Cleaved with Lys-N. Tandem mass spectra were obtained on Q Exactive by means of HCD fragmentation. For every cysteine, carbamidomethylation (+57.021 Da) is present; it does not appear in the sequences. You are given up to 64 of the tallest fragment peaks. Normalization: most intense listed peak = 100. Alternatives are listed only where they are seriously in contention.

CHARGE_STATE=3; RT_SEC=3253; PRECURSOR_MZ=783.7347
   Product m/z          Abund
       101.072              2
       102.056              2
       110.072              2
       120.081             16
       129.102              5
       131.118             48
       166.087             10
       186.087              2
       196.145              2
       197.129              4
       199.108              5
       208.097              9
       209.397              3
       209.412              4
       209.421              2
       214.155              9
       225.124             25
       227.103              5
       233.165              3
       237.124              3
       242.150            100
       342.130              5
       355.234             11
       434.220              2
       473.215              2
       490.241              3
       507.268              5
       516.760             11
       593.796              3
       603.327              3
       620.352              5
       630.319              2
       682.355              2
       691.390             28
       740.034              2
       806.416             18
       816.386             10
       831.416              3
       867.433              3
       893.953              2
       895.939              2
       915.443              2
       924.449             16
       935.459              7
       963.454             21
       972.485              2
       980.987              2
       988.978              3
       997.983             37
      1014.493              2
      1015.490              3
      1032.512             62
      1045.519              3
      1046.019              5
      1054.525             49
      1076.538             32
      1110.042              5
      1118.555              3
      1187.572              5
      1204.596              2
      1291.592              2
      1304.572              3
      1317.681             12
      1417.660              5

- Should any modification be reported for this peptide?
  No modifications to list.

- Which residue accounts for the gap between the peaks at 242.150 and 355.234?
  For a gap of 113.084, the match is leucine or isoleucine (L/I), with residue mass 113.084.

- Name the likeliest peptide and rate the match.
  LQIFGERLTGSDPEDALRNAF
Conf.: 0.99
Runners-up: n/a

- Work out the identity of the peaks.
  101.072 -> Q immonium, 102.056 -> E immonium, 120.081 -> F immonium, 166.087 -> y1, 186.087 -> int(NA), 199.108 -> int(PE-CO), 214.155 -> a2, 225.124 -> b2-NH3, 227.103 -> int(PE), 237.124 -> y2, 242.150 -> b2, 342.130 -> int(DPE), 355.234 -> b3, 490.241 -> y4-NH3, 507.268 -> y4, 516.760 -> y9++, 603.327 -> y5-NH3, 620.352 -> y5, 682.355 -> int(PEDALR), 691.390 -> y6, 806.416 -> y7, 831.416 -> y15++, 895.939 -> y16++, 915.443 -> y17-H2O++, 924.449 -> y17++, 935.459 -> y8, 988.978 -> y18-H2O++, 997.983 -> y18++, 1014.493 -> y9-H2O, 1015.490 -> y9-NH3, 1032.512 -> y9, 1045.519 -> y19-H2O++, 1046.019 -> y19-NH3++, 1054.525 -> y19++, 1110.042 -> y20-NH3++, 1118.555 -> y20++, 1291.592 -> y12, 1317.681 -> b12

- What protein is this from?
  Cadherin domain-containing protein (A0A1I8ITL7), residues 840 to 860 (not unique: other genes encoding it, 4).

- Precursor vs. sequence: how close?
  m/z (calc) = 783.7326; error = +2.6 ppm.

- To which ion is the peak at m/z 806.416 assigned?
  Assignment for m/z 806.416: y7, i.e. the last 7 residues (DALRNAF), charge 1+.

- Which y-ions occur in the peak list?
  y1, y2, y4, y5, y6, y7, y8, y9, y12, y15, y16, y17, y18, y19 and y20.